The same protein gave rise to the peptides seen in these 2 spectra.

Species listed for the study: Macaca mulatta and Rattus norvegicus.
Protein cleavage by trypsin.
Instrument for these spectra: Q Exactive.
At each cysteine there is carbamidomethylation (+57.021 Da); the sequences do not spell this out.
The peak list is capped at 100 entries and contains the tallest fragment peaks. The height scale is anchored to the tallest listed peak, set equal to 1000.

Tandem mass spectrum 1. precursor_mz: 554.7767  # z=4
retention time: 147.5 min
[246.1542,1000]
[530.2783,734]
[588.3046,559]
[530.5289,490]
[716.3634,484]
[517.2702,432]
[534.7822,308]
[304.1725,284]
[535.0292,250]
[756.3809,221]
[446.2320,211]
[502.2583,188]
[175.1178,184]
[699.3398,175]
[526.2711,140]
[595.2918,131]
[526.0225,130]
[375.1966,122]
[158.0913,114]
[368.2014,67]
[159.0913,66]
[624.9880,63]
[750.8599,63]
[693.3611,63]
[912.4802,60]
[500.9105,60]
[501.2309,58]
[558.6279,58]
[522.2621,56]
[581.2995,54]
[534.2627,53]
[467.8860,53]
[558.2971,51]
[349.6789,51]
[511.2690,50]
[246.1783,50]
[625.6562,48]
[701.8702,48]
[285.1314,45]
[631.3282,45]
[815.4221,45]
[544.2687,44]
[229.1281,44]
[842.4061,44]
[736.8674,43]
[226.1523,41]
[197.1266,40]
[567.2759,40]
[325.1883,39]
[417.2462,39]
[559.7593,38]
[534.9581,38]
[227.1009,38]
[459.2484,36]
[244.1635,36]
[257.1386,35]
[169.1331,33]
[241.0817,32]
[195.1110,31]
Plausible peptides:
* RRPQS[+79.9663]QERWPVQAAAEAR, 0.99
Assignments:
y1-NH3 158.0913
immonium W 159.0913
int. PV-CO 169.1331
y1 175.1178
int. PV 197.1266
y2-NH3 229.1281
y2 246.1542
b5-H3PO4^2 304.1725
y7-H2O^2 349.6789
b6-H3PO4^2 368.2014
y3 375.1966
y4 446.2320
b10^3 467.8860
b11^3 500.9105
y5 517.2702
precursor-H3PO4^4 530.2783
precursor-H3PO4^4 iso1 530.5289
b8^2 559.7593
b13^3 567.2759
y6 588.3046
y7-NH3 699.3398
b11-H3PO4^2 701.8702
y7 716.3634
b11^2 750.8599
y13^2 756.3809
y8 815.4221
y9 912.4802

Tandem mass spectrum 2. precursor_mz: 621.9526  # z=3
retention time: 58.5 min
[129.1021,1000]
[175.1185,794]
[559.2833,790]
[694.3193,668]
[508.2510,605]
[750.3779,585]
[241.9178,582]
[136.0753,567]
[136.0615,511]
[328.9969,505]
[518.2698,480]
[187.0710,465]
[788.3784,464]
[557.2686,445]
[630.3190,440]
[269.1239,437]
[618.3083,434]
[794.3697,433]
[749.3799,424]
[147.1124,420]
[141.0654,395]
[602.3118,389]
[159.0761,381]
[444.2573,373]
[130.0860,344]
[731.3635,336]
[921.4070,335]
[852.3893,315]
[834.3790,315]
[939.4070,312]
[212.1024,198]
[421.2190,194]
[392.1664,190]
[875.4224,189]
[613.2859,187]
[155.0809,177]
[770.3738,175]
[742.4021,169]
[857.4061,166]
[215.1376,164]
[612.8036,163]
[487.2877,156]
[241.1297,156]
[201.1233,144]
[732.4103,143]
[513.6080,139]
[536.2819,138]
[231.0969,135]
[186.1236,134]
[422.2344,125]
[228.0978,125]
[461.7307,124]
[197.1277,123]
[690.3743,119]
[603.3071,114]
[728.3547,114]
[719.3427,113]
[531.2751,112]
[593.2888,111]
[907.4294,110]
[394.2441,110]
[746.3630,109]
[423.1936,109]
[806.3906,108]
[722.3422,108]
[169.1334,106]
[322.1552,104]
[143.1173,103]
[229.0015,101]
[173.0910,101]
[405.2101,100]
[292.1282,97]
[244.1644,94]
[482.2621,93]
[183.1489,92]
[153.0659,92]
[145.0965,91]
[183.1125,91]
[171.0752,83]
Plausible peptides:
* GGPGPGLGSGSTSGTADSVM[+15.9949]R, 0.99
Assignments:
y2-NH3^2 153.0659
y1 175.1185
b3 212.1024
a4 241.1297
b4 269.1239
y2 322.1552
y3 421.2190
b6 423.1936
y4-CH4SO 444.2573
y4 508.2510
b7-H2O 518.2698
b7 536.2819
y5-CH4SO 559.2833
y6-CH4SO 630.3190
y6 694.3193
b10-H2O 719.3427
y7-CH4SO 731.3635
b11-H2O 806.3906
y8-H2O 834.3790
y8 852.3893
y19^2 875.4224
b12-H2O 907.4294
y9-H2O 921.4070
y9 939.4070

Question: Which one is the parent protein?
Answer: Microtubule associated protein 6 (MAP6, A0A5F8AFI8, Macaca mulatta).

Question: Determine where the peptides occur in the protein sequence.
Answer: GGPGPGLGSGSTSGTADSVMR (103-123), RRPQSQERWPVQAAAEAR (197-214).

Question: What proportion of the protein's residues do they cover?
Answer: The coverage comes to 39 of 792 residues, or 5%.